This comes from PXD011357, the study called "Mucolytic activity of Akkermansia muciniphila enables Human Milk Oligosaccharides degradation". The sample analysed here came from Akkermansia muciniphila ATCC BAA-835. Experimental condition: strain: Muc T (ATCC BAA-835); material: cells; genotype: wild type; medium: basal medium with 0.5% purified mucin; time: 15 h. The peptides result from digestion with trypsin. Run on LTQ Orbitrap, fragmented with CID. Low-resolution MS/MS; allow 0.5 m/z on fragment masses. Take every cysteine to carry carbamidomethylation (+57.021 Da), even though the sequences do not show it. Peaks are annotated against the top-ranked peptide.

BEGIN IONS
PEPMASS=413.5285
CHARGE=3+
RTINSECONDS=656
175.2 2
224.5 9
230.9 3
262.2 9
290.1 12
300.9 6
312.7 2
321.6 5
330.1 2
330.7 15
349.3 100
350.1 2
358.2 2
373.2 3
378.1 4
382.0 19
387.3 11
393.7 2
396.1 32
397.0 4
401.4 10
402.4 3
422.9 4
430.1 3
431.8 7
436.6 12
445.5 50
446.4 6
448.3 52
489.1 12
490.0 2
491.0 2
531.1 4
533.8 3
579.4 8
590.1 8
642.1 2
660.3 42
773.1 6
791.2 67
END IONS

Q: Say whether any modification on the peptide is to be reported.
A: Nope.

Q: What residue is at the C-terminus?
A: The residue is arginine (R).

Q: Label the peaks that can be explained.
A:
- 349.3: y3+
- 791.2: b7+
- 448.3: y4+
- 445.5: b8++
- 660.3: b6+
- 396.1: b7++
- 330.7: b6++
- 290.1: y5++
- 489.1: b9++
- 436.6: b8-H2O++
- 387.3: b7-H2O++
- 224.5: y4++
- 262.2: y2+
- 579.4: y5+
- 300.9: b3+
- 531.1: b5+
- 533.8: y9++
- 350.1: y3+ iso1

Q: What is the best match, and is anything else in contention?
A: {"DGKTEEMVSSR": "very high, 99%"}